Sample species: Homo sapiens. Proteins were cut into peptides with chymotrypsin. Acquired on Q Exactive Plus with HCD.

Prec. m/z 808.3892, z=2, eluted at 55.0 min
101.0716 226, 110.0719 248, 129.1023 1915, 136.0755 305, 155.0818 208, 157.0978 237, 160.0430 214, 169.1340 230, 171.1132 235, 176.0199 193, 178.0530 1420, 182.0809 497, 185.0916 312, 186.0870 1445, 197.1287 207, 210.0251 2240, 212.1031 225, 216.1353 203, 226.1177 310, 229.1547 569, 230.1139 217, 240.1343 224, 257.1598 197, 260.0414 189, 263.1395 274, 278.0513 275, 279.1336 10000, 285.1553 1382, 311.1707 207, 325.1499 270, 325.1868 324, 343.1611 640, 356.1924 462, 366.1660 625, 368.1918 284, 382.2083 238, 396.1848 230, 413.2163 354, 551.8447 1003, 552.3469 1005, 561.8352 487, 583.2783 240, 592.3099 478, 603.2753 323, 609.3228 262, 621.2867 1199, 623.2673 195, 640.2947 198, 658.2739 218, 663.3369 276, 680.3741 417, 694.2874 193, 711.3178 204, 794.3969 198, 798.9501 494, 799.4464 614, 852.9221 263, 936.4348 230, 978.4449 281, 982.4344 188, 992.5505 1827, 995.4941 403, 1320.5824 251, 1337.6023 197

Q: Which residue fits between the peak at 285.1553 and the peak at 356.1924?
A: The step is 71.0371; alanine (A) has residue mass 71.0371 and matches it.

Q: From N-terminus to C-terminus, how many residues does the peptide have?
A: 17 residues.

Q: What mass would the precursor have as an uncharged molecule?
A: Neutral mass = 2 × (m/z − 1.00728) = 1614.764 Da.

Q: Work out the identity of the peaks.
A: y1 +Y at 182.08; y2 +P at 279.13; y3 +S at 366.17; y6 +PTG at 621.29; b2 +AN at 186.09; b3 +V at 285.16; b4 +A at 356.19; b5 +G at 413.22; b8 +PVA at 680.37; b11 +NSN at 995.49; y6-H2O at 603.28; b5-NH3 at 396.18; b7-NH3 at 592.31; a3 at 257.16; GP internal at 155.08; SP-CO internal at 157.10; PV-CO internal at 169.13; VA internal at 171.11; SP internal at 185.09; PV internal at 197.13; NP internal at 212.10; AGP internal at 226.12; VAGP internal at 325.19; PTGS internal at 343.16; PVAN internal at 382.21; PVANSN internal at 583.28; immonium Y at 136.08

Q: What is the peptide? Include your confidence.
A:
1. ANVAGPVANSNPTGSPY (confidence 0.99)

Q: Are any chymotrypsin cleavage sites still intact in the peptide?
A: None were missed.

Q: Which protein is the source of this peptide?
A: RNA-binding protein Nova-2 (NOVA2, Q9UNW9), residues 215 to 231.

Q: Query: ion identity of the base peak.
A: It is y2 at m/z 279.1336: the last 2 residues (PY), charge 1+.